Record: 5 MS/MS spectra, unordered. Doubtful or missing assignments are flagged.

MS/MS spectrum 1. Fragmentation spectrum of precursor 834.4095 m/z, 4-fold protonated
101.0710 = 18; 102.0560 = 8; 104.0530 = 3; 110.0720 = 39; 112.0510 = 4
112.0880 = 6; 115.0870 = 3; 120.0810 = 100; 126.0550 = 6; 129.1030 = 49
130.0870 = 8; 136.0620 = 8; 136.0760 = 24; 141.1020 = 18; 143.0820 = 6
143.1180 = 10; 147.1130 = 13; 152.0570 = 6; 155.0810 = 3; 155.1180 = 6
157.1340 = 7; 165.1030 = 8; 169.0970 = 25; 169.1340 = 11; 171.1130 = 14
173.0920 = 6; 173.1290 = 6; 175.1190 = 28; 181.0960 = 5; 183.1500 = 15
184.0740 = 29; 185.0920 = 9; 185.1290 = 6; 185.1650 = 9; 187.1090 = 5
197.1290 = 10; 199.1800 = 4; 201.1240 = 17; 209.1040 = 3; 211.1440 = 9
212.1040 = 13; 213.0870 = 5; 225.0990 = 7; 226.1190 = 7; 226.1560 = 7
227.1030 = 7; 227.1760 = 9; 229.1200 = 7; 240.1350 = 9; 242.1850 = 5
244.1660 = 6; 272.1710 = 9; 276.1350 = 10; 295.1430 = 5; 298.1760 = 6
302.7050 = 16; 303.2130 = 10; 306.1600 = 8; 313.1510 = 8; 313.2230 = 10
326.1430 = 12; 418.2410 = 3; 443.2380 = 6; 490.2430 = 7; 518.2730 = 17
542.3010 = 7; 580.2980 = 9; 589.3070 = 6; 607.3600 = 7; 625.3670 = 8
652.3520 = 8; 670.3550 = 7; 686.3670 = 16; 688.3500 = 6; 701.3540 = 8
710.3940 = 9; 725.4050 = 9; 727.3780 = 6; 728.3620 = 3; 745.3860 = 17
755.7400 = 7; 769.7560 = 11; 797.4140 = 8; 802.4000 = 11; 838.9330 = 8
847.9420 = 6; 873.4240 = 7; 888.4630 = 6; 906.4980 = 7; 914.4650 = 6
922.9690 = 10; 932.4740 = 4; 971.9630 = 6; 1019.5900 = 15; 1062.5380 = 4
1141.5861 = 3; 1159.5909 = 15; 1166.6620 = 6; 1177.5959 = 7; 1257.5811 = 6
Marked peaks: 147.1130 (y1 +K); 303.2130 (y2 +R); 418.2410 (y3 +D); 745.3860 (y6 +PTE); 1257.5811 (y10); 242.1850 (b2 +KL); 313.2230 (b3 +A); 625.3670 (b6 +PNT); 906.4980 (b9 +PPS); 1019.5900 (b10 +L); 1166.6620 (b11 +F); 129.1030 (y1-H2O); 130.0870 (y1-NH3); 727.3780 (y6-H2O); 728.3620 (y6-NH3); 1062.5380 (y9-H3PO4); 1159.5909 (y10-H3PO4); 580.2980 (y10-H3PO4 2+); 971.9630 (y17-H3PO4 2+); 197.1290 (b4-NH3 2+); 607.3600 (b6-H2O); 298.1760 (PSL internal); 313.1510 (PNT internal); 490.2430 (PAPSH internal); 542.3010 (PPSLF internal); 670.3550 (PPSLFQ internal); 101.0710 (immonium Q); 102.0560 (immonium E); 110.0720 (immonium H); 112.0880 (immonium R-NH3); 120.0810 (immonium F)
Possible sequences:
1. KLAPNTPPSLFQPAPSHIT(ph)PPHT(ph)PTEDRK, 0.60
2. KLAPNTPPSLFQPAPS(ph)HIT(ph)PPHTPTEDRK, 0.20
3. KLAPNTPPSLFQPAPS(ph)HITPPHT(ph)PTEDRK, 0.10
The peaks do not settle the modification site.
Protein's organism: Neurospora crassa

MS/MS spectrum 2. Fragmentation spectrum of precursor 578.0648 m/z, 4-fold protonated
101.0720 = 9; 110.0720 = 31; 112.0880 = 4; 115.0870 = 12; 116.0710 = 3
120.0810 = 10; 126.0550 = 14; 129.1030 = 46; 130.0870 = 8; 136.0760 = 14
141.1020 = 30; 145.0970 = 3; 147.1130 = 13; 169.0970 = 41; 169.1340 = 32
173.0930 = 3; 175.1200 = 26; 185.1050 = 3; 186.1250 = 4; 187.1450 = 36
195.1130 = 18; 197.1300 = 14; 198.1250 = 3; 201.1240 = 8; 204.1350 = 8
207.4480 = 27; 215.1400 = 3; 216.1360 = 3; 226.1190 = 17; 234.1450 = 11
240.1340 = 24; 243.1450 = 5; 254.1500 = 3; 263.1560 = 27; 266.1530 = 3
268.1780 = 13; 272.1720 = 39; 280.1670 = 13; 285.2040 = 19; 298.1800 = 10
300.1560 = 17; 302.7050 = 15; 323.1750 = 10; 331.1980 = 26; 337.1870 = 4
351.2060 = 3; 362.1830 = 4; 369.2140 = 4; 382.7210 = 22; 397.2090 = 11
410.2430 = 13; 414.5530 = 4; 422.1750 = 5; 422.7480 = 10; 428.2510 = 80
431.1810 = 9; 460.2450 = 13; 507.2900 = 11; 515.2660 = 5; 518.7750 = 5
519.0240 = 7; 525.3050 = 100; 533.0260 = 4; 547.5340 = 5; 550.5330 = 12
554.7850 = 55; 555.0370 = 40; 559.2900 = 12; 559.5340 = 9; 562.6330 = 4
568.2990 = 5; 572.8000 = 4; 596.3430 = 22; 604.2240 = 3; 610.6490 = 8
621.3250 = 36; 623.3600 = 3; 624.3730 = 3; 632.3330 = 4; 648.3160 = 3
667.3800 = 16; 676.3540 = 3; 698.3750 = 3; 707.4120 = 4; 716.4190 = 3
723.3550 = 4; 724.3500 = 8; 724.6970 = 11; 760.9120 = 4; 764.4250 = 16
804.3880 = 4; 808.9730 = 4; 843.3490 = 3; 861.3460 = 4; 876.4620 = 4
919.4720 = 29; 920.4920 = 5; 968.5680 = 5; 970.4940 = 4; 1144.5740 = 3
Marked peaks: 147.1130 (y1 +K); 234.1450 (y2 +S); 331.1980 (y3 +P); 428.2510 (y4 +P); 525.3050 (y5 +P); 263.1560 (y5 2+); 596.3430 (y6 +A); 667.3800 (y7 +A); 764.4250 (y8 +P); 382.7210 (y8 2+); 285.2040 (b2 +KR); 129.1030 (y1-H2O); 130.0870 (y1-NH3); 216.1360 (y2-H2O); 410.2430 (y4-H2O); 507.2900 (y5-H2O); 254.1500 (y5-H2O 2+); 460.2450 (y10-NH3 2+); 268.1780 (b2-NH3); 623.3600 (b6-H3PO4); 240.1340 (APA internal); 266.1530 (APP internal); 337.1870 (PAAP internal); 369.2140 (PVTA internal); 112.0880 (immonium R-NH3)
Possible sequences:
1. KRPS(ph)TATLNKPVTAPAAPPPSK, 0.35
2. KRPSTAT(ph)LNKPVTAPAAPPPSK, 0.25
3. KRPST(ph)ATLNKPVTAPAAPPPSK, 0.20
4. another sequence or form, 0.20
The peaks do not settle the modification site.
Protein's organism: Neurospora crassa

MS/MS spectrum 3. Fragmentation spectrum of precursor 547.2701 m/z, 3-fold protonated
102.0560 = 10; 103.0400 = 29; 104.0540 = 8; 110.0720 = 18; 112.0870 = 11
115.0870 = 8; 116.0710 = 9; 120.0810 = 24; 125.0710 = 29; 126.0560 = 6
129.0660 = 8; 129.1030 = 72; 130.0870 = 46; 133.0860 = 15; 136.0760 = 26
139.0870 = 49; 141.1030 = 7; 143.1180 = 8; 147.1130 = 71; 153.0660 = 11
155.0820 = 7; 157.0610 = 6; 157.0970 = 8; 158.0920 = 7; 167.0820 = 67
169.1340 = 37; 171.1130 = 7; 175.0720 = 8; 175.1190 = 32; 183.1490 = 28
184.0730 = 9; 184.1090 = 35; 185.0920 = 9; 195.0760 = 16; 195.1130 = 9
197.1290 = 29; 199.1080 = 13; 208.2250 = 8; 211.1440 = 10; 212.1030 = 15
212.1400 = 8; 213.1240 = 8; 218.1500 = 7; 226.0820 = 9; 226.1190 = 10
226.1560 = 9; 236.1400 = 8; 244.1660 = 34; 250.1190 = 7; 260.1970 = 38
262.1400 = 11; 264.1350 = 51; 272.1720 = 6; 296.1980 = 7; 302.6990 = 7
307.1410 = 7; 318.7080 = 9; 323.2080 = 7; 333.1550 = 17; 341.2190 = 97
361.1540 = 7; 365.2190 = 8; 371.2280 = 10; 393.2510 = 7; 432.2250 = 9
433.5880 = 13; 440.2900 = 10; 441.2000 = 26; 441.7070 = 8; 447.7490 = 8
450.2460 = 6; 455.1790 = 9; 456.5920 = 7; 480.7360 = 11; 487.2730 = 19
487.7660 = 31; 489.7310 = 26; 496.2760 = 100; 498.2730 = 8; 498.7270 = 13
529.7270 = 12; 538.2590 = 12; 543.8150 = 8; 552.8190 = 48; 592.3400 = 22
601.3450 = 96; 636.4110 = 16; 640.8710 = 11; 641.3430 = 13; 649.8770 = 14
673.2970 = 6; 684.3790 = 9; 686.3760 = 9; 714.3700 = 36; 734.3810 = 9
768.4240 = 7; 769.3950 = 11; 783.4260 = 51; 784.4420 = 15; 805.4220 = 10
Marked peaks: 175.1190 (y1 +R); 272.1720 (y2 +P); 641.3430 (y6); 447.7490 (y8 2+ +PR); 496.2760 (y9 2+ +P); 552.8190 (y10 2+ +L); 601.3450 (y11 2+ +P); 649.8770 (y12 2+ +P); 175.0720 (b2 +SS); 158.0920 (y1-NH3); 264.1350 (y5-NH3 2+); 487.2730 (y9-H2O 2+); 487.7660 (y9-NH3 2+); 543.8150 (y10-H2O 2+); 592.3400 (y11-H2O 2+); 640.8710 (y12-H2O 2+); 684.3790 (y13-H3PO4 2+); 157.0610 (b2-H2O); 112.0870 (immonium R-NH3)
Possible sequences:
1. SSS(ph)PPLPPRPQSGPR, 0.90
Precursor mass error: +0.3 ppm | Intensity explained: 26% | Protein's organism: Neurospora crassa | Order taken from the database: P8-R9, P10-G13

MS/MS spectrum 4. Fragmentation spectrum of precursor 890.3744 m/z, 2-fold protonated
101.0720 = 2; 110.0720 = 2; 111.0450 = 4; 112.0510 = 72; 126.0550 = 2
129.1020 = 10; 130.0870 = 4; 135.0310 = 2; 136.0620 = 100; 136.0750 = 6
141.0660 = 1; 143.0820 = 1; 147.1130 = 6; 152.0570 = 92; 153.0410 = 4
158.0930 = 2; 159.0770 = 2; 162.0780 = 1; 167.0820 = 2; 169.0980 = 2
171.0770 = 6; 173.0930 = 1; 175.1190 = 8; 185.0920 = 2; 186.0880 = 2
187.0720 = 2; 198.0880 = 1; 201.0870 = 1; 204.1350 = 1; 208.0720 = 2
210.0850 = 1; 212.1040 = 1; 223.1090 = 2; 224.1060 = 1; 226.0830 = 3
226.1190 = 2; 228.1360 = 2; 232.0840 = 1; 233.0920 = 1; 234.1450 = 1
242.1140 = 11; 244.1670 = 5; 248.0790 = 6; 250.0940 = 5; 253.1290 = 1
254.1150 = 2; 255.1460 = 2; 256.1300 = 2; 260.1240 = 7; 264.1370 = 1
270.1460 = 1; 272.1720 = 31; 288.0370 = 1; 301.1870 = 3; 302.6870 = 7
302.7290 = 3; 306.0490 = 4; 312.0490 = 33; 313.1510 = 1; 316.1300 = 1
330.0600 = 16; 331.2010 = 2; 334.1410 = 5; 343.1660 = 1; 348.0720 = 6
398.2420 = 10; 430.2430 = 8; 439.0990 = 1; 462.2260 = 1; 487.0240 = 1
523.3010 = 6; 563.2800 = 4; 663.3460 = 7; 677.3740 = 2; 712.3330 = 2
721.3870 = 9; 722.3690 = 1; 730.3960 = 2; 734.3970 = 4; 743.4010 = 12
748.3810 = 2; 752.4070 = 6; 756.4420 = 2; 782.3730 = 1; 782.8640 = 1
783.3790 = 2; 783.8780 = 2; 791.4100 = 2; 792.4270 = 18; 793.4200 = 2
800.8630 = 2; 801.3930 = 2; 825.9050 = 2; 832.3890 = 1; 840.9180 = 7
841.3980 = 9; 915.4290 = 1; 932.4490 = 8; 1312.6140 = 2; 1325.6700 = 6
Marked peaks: 147.1130 (y1 +K); 234.1450 (y2 +S); 462.2260 (y4 +NN); 563.2800 (y5 +T); 932.4490 (y9); 129.1020 (y1-H2O); 130.0870 (y1-NH3); 233.0920 (b2-H2O); 334.1410 (b3-H2O); 223.1090 (a2); 101.0720 (immonium Q); 136.0750 (immonium Y)
Possible sequences:
1. YSTISDT(ph)PSGQTNNSK, 0.65
2. YSTIS(ph)DTPSGQTNNSK, 0.20
3. another sequence or form, 0.15
The peaks do not settle the modification site.
Protein's organism: Neurospora crassa

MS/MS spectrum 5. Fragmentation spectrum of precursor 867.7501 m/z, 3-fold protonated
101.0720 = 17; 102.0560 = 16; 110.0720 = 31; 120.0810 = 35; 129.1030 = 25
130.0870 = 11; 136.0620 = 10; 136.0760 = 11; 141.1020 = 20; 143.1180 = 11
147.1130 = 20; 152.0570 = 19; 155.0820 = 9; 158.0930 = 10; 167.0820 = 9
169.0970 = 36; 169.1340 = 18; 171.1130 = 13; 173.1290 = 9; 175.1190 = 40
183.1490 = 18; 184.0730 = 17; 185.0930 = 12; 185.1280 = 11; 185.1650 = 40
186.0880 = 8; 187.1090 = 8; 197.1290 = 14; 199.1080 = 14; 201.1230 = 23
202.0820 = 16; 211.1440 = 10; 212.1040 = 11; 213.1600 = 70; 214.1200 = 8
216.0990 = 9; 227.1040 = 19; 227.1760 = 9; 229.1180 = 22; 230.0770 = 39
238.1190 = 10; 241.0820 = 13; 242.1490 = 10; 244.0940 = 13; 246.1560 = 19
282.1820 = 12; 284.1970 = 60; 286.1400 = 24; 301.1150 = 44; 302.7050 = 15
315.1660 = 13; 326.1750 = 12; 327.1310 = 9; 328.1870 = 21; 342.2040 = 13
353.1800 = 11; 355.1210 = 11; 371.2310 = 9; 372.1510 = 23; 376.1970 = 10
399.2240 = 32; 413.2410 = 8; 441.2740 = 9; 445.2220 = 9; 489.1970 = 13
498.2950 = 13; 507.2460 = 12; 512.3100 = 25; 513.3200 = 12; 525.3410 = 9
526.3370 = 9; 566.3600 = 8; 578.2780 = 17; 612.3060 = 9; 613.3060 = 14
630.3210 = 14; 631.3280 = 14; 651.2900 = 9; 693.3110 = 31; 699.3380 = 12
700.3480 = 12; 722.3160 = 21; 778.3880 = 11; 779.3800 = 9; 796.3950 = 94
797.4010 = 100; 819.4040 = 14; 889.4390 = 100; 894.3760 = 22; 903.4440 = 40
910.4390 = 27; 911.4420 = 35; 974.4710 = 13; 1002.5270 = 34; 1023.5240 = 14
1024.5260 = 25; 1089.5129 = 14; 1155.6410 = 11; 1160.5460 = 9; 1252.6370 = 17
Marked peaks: 147.1130 (y1 +K); 507.2460 (y5); 578.2780 (y6 +A); 693.3110 (y7 +D); 903.4440 (y9 +PL); 974.4710 (y10 +A); 1089.5129 (y11 +D); 1160.5460 (y12 +A); 230.0770 (b2 +DN); 301.1150 (b3 +A); 372.1510 (b4 +A); 129.1030 (y1-H2O); 130.0870 (y1-NH3); 355.1210 (b4-NH3); 202.0820 (a2); 102.0560 (immonium E)
Possible sequences:
1. DNAALDLVTVNENAADAPLDASEGSK as its M+1 isotope, 0.90
Intensity explained: 17% | Order taken from the database: D1-N2, L5-A14, P18-L19, S22-S25

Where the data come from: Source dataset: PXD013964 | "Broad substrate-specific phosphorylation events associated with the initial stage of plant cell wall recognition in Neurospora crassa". Organism of origin: Neurospora crassa. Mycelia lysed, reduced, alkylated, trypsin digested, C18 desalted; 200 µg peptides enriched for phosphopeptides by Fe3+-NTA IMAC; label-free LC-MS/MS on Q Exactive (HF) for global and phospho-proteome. The proteins were cleaved with trypsin.